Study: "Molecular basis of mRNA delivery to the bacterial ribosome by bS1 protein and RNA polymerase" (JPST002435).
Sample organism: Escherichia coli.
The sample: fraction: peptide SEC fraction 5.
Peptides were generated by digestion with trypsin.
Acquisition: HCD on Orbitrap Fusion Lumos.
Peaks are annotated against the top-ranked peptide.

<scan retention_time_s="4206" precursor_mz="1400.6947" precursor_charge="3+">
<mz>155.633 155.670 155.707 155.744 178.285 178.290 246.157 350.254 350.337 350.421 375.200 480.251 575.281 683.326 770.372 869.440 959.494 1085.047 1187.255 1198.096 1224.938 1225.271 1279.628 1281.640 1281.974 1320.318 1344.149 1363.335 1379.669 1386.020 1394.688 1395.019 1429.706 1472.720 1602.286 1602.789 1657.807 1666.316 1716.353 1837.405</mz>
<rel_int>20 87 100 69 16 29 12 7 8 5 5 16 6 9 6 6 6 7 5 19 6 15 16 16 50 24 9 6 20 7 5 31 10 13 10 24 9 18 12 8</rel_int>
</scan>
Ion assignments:
246.157: y2 +AR
375.200: y3 +E
575.281: y5 +AE
959.494: y8 +RVE
480.251: y8++
683.326: y11++ +QYD
1085.047: y18++
1198.096: y20++ +PE
1279.628: y21++ +Y
1344.149: y22++ +E
1379.669: y23++ +A
1472.720: y25++ +SV
1394.688: prec-H2O+++
1395.019: prec-NH3+++
Proposed peptide: RIEDGINQVQCSVAEYPEAITYLLEQYDRVEAEEAR, very likely, 90%
Modified residues: none | Monoisotopic mass: 4199.0117 Da | Error: +12.0 ppm | Species: Escherichia coli | Precursor neutral mass: 4199.062 Da | Residues the ladder does not order: R1-C11, S12-V13, P17-E18, A19-E25, Q26-D28, R29-E31, A32-E33, A35-R36